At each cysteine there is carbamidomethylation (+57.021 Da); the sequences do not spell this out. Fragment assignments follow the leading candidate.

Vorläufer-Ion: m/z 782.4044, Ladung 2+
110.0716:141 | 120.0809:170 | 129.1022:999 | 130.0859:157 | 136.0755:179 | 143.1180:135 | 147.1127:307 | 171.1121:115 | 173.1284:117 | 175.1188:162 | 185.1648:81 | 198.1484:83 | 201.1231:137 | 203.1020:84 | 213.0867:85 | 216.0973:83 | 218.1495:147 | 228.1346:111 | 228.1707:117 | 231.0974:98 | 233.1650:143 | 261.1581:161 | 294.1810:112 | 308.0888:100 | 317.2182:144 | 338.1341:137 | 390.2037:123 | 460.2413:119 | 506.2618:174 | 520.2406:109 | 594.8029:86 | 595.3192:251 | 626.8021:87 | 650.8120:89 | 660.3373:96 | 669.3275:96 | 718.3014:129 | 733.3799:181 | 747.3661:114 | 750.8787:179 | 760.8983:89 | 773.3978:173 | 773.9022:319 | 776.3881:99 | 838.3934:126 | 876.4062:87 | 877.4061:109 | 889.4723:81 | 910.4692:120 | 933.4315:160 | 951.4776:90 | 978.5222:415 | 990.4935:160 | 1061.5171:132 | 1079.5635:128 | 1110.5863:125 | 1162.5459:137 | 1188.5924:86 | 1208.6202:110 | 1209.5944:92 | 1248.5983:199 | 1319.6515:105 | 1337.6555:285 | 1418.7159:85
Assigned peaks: 147.1127: y1, 876.4062: y8, 933.4315: y9, 1061.5171: y10, 261.1581: b2, 390.2037: b3, 129.1022: y1-H2O, 130.0859: y1-NH3, 233.1650: a2, 773.3978: parent-H2O++, 773.9022: parent-NH3++, 120.0809: imm. F
Suggested sequence: FLEIKGDDQLSGNK (prob. 0.90)
Precursor error: +0.1 ppm | Matched intensity: 30% | Bond coverage: 6 of 13 | Protein match: Proline-rich mitotic checkpoint control factor (prcc, A3KQS1) | Residues: 310-323 | Organism: Danio rerio | Observed mass: 1562.794 Da

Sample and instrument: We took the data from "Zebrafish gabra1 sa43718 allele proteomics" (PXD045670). The material is from Danio rerio. Proteolysis was carried out with trypsin. The spectra were recorded on Q Exactive.